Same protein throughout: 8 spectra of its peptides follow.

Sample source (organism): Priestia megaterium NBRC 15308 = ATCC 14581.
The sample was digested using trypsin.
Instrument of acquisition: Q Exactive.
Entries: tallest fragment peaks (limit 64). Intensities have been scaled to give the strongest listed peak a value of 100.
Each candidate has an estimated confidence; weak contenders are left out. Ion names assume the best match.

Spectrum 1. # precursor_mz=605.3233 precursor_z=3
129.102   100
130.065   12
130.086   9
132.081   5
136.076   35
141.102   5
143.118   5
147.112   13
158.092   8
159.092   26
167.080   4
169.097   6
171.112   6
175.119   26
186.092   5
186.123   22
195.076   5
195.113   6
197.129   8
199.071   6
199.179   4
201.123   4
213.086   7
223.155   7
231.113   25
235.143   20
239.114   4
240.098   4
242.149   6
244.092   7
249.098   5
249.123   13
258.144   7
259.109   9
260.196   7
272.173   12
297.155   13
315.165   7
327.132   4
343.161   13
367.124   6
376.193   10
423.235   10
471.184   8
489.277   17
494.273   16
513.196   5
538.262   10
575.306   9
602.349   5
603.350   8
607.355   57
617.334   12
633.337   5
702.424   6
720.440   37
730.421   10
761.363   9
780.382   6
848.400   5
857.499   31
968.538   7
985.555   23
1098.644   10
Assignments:
175.12	y(1)+ +R
423.24	y(3)+ +TF
494.27	y(4)+ +A
607.36	y(5)+ +L
720.44	y(6)+ +I
857.50	y(7)+ +H
985.56	y(8)+ +Q
1098.64	y(9)+ +I
186.12	b(2)+ +GK
315.17	b(3)+ +E
158.09	y(1)-NH3+
702.42	y(6)-H2O+
968.54	y(8)-NH3+
169.10	b(2)-NH3+
297.16	b(3)-H2O+
Top hit: GKEGSEQIQHILATFR (high)

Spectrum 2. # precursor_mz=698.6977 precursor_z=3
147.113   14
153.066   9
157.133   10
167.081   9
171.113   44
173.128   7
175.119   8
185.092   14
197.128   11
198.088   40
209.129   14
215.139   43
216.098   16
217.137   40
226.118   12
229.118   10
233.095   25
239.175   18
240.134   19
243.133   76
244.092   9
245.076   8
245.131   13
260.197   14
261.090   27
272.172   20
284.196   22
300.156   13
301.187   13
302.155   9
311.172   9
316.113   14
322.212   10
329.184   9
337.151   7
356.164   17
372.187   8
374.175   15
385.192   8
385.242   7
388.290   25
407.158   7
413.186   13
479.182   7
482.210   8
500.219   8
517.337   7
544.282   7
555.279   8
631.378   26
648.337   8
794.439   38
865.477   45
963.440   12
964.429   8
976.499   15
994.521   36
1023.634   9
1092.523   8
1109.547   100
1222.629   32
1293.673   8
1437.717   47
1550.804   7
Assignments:
147.11	y(1)+ +K
260.20	y(2)+ +L
388.29	y(3)+ +K
517.34	y(4)+ +E
631.38	y(5)+ +N
794.44	y(6)+ +Y
865.48	y(7)+ +A
994.52	y(8)+ +E
1109.55	y(9)+ +D
555.28	y(9)++
1222.63	y(10)+ +I
1293.67	y(11)+ +A
1437.72	y(13)+ +GS
1550.80	y(14)+ +I
171.11	b(2)+ +GL
284.20	b(3)+ +I
544.28	b(5)+ +EM
976.50	y(8)-H2O+
1092.52	y(9)-NH3+
198.09	internal-GSA-H2O
215.14	internal-IE-CO
216.10	internal-GSA
217.14	internal-MI-CO
229.12	internal-ID
233.10	internal-EM-CO
243.13	internal-IE
244.09	internal-NE
245.08	internal-DE
245.13	internal-MI
261.09	internal-EM
300.16	internal-AID
302.16	internal-MIG
316.11	internal-DEA
329.18	internal-IGSA
356.16	internal-IEM-H2O
372.19	internal-NEK
374.18	internal-IEM
407.16	internal-YNE
Top hit: GLIEMIGSAIDEAYNEKLK (high)

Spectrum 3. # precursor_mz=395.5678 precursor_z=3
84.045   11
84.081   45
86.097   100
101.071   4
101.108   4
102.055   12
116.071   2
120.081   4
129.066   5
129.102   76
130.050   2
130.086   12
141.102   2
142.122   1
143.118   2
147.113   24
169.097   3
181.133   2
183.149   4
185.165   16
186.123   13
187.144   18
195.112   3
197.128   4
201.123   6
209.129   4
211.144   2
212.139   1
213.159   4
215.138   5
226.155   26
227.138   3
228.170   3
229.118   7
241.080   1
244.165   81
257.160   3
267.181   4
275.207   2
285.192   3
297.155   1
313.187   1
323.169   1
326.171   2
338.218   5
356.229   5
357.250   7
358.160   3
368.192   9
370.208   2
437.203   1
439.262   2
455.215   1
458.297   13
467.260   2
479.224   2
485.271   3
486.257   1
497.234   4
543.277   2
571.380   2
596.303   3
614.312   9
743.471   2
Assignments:
147.11	y(1)+ +K
244.17	y(2)+ +P
357.25	y(3)+ +L
458.30	y(4)+ +T
571.38	y(5)+ +I
129.07	b(2)+ +AG
257.16	b(3)+ +K
356.23	b(4)+ +V
485.27	b(5)+ +E
614.31	b(6)+ +E
129.10	y(1)-H2O+
130.09	y(1)-NH3+
226.16	y(2)-H2O+
227.14	y(2)-NH3+
120.08	b(3)-H2O++
338.22	b(4)-H2O+
467.26	b(5)-H2O+
596.30	b(6)-H2O+
101.07	a(2)+
183.15	internal-LP-CO
186.12	internal-GK
187.14	internal-IT-CO
197.13	internal-IT-H2O
201.12	internal-VE-CO
211.14	internal-LP
215.14	internal-IT
228.17	internal-KV
229.12	internal-VE
285.19	internal-GKV
358.16	internal-VEE
486.26	internal-KVEE
84.05	Imm-E-H2O
84.08	Imm-K-NH3
86.10	Imm-L/I
101.11	Imm-K
102.06	Imm-E
Top hit: AGKVEEITLPK (high)

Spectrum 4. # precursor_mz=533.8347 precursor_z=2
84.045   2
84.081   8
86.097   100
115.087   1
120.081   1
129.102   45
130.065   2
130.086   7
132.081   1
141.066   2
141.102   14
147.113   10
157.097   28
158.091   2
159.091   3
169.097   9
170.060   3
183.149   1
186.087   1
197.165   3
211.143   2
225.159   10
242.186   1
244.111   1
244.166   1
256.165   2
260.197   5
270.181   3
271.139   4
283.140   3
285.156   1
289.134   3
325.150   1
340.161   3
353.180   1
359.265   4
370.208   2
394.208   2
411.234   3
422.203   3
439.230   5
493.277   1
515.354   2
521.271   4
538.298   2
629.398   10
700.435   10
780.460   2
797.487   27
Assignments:
147.11	y(1)+ +K
260.20	y(2)+ +L
359.27	y(3)+ +V
515.35	y(5)+ +GV
629.40	y(6)+ +N
700.44	y(7)+ +A
797.49	y(8)+ +P
157.10	b(2)+ +GV
270.18	b(3)+ +L
130.09	y(1)-NH3+
780.46	y(8)-NH3+
129.10	a(2)+
242.19	a(3)+
141.10	internal-PA-CO
158.09	internal-AN-CO
169.10	internal-PA
183.15	internal-LP-CO
186.09	internal-AN
211.14	internal-LP
256.17	internal-GVV
271.14	internal-NGV
283.14	internal-PAN
340.16	internal-PANG
370.21	internal-NGVV
439.23	internal-PANGV
538.30	internal-PANGVV
84.08	Imm-K-NH3
86.10	Imm-L/I
Top hit: GVLPANGVVLK (high)

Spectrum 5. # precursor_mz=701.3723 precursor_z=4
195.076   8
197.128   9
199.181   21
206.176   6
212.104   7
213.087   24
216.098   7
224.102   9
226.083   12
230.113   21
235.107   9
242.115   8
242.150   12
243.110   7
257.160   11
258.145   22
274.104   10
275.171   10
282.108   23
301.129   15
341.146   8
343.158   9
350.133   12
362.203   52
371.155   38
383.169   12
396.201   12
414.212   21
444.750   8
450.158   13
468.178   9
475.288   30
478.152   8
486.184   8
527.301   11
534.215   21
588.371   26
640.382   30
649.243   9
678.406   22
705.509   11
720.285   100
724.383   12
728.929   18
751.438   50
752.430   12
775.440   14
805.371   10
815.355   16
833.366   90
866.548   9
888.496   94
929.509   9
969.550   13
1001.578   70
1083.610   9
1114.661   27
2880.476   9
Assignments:
275.17	y(2)+ +QK
362.20	y(3)+ +S
475.29	y(4)+ +L
588.37	y(5)+ +L
751.44	y(6)+ +Y
888.50	y(7)+ +H
444.75	y(7)++
1001.58	y(8)+ +L
1114.66	y(9)+ +L
678.41	y(12)++ +GAL
728.93	y(13)++ +T
213.09	b(2)+ +DP
486.18	b(5)+ +SGE
649.24	b(6)+ +Y
720.29	b(7)+ +A
833.37	b(8)+ +L
257.16	y(2)-H2O+
258.15	y(2)-NH3+
195.08	b(2)-H2O+
282.11	b(3)-H2O+
815.36	b(8)-H2O+
805.37	a(8)+
212.10	internal-QT-H2O
216.10	internal-SQ
224.10	internal-PSG-H2O
230.11	internal-QT
235.11	internal-YA
242.12	internal-PSG
242.15	internal-GAL
243.11	internal-NQ
274.10	internal-SGE
301.13	internal-HY
350.13	internal-GEY
371.16	internal-PSGE
414.21	internal-LHY
527.30	internal-LLHY
534.22	internal-PSGEY
Top hit: DPSGEYALLTGNQTGALLLHYLLSQK (high)

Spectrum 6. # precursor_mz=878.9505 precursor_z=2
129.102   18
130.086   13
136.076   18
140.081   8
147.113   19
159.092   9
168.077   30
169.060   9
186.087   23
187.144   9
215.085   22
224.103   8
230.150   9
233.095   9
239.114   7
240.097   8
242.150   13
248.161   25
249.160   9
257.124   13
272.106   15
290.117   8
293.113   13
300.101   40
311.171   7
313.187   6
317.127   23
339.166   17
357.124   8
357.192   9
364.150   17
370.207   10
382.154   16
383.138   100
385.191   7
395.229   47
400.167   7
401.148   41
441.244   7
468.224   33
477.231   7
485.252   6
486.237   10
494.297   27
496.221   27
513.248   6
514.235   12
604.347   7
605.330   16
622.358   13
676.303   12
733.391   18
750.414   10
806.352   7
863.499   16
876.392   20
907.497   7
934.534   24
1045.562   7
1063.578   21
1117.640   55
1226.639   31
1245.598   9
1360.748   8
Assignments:
147.11	y(1)+ +K
248.16	y(2)+ +T
395.23	y(3)+ +F
494.30	y(4)+ +V
622.36	y(5)+ +Q
750.41	y(6)+ +Q
863.50	y(7)+ +L
934.53	y(8)+ +A
1063.58	y(9)+ +E
1226.64	y(10)+ +Y
186.09	b(2)+ +QG
317.13	b(3)+ +M
129.10	y(1)-H2O+
130.09	y(1)-NH3+
230.15	y(2)-H2O+
604.35	y(5)-H2O+
605.33	y(5)-NH3+
733.39	y(6)-NH3+
1045.56	y(9)-H2O+
168.08	b(2)-H2O+
169.06	b(2)-NH3+
300.10	b(3)-NH3+
400.17	b(4)-H2O+
401.15	b(4)-NH3+
513.25	b(5)-H2O+
514.24	b(5)-NH3+
876.39	b(8)-H2O+
1245.60	b(11)-H2O+
215.09	internal-MT-H2O
233.10	internal-MT
242.15	internal-LQ
257.12	internal-QQ
272.11	internal-GMT-H2O
290.12	internal-GMT
293.11	internal-YE
313.19	internal-ALQ
364.15	internal-YEA
370.21	internal-LQQ
441.24	internal-ALQQ
477.23	internal-LYEA
136.08	Imm-Y
Top hit: QGMTLYEALQQVFTK (high)

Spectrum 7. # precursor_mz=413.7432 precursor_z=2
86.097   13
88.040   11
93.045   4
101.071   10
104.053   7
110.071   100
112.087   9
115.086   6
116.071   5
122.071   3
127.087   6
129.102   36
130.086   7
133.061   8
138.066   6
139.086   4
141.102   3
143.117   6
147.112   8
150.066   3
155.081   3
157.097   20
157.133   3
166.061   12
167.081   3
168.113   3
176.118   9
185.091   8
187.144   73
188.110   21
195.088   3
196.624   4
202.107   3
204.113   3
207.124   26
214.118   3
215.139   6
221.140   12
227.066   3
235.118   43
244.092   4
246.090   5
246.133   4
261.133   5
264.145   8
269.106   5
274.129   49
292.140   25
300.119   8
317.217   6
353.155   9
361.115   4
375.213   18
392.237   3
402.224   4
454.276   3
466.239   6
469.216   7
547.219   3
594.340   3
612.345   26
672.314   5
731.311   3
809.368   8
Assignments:
147.11	y(1)+ +K
317.22	y(3)+ +GI
454.28	y(4)+ +H
612.35	y(6)+ +AS
215.14	b(2)+ +TL
129.10	y(1)-H2O+
130.09	y(1)-NH3+
594.34	y(6)-H2O+
187.14	a(2)+
353.16	internal-ASHG
86.10	Imm-L/I
110.07	Imm-H
Top hit: TLASHGIK (fairly high)

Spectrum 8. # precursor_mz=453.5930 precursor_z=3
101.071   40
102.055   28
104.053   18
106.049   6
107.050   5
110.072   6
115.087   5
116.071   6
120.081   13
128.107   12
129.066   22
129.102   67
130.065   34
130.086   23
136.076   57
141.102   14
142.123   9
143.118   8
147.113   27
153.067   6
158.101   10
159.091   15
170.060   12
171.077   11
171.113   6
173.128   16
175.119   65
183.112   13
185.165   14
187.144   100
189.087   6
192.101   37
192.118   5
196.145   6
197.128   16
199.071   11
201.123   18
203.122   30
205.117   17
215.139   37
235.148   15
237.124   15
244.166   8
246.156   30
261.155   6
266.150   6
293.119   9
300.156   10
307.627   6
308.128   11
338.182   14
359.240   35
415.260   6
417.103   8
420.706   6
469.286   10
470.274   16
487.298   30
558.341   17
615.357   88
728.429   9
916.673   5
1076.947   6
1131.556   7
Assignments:
175.12	y(1)+ +R
246.16	y(2)+ +A
359.24	y(3)+ +I
487.30	y(4)+ +Q
615.36	y(6)+ +GA
215.14	b(2)+ +TI
469.29	y(4)-H2O+
470.27	y(4)-NH3+
197.13	b(2)-H2O+
187.14	a(2)+
300.16	internal-EIG
101.07	Imm-Q
102.06	Imm-E
Top hit: TIVTSEIGAQIAR (high)

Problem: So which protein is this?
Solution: Phosphoglucomutase (pgcA, A0A0B6AJ53).

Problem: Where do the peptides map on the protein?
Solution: TLASHGIK (108-115), GLIEMIGSAIDEAYNEKLK (198-216), DPSGEYALLTGNQTGALLLHYLLSQK (317-342), GVLPANGVVLK (346-356), TIVTSEIGAQIAR (357-369), QGMTLYEALQQVFTK (438-452), GKEGSEQIQHILATFR (467-482), AGKVEEITLPK (510-520).

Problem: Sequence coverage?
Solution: 119 out of 584 residues (20%).